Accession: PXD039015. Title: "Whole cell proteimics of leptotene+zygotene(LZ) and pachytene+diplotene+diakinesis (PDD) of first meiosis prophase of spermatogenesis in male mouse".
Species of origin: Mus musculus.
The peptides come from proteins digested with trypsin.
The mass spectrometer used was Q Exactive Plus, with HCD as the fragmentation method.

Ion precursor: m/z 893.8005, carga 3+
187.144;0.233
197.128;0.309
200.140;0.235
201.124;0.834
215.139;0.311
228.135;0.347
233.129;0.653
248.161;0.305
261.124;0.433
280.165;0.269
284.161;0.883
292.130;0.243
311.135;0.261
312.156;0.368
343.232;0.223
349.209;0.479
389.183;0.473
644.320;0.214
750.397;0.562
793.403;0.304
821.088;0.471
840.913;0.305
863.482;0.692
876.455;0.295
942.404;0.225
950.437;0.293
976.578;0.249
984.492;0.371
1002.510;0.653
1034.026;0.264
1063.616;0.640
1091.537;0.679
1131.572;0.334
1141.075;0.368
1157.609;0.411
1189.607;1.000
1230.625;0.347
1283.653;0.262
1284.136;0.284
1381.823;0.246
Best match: ISTPVDVNNREMM[+15.9949]LSIINSSITTK
Estimated probability: 55%
Competing matches: ISTPVDVNNREM[+15.9949]MLSIINSSITTK 40%
Same sequence; the site is what is uncertain.
From protein: T-complex protein 1 subunit gamma (Cct3, P80318) | Position in protein: 140-163 | Species: Mus musculus
Peak annotations under the best match: internal-IT-CO (187.144), internal-PV (197.128), internal-IN-CO (200.140), b2 (201.124), internal-IT (215.139), internal-IN (228.135), y2 (248.161), b3-H2O (284.161), internal-PVD (312.156), y3 (349.209), y7 (750.397), y21^3+ (793.403), y8 (863.482), y9 (976.578), y17^2+ (984.492), y18^2+ (1034.026), y10 (1063.616), y19^2+ (1091.537), y20^2+ (1141.075), y21-CH4SO^2+ (1157.609), y21^2+ (1189.607), y23^2+ (1283.653)